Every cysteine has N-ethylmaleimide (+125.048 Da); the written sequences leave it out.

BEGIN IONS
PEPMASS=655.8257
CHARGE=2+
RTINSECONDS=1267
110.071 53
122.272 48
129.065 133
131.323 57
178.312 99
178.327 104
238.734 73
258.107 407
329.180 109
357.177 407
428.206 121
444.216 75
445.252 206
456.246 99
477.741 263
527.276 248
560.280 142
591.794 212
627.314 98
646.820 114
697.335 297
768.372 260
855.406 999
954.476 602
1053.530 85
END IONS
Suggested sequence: GAEVVSAHDGVNR (prob. 0.99)
Modifications: none
Formula: C53H87N19O20
Mass error: -0.5 ppm
Bonds covered: 9 of 12
Neutral mass: 1309.637 Da
Cleavage: one end was not made by the enzyme
Residues the ladder does not order: G10-R13
Ion assignments: 110.071 (immonium H), 129.065 (b2+), 258.107 (b3+), 329.180 (a4+), 357.177 (b4+), 428.206 (y8++), 445.252 (y4+), 456.246 (b5+), 477.741 (y9++), 527.276 (y10++), 560.280 (y5+), 591.794 (y11++), 627.314 (y12++), 646.820 (p-H2O++), 697.335 (y6+), 768.372 (y7+), 855.406 (y8+), 954.476 (y9+), 1053.530 (y10+)

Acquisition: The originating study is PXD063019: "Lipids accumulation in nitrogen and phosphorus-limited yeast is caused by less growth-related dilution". Species listed for the study: Yarrowia lipolytica and Rhodotorula toruloides. Conditions of this sample: strain: IFO0880; material: cells; method: label-free data-dependent acquisition, Orbitrap Fusion Lumos. Cleaved with trypsin. Acquired with HCD fragmentation.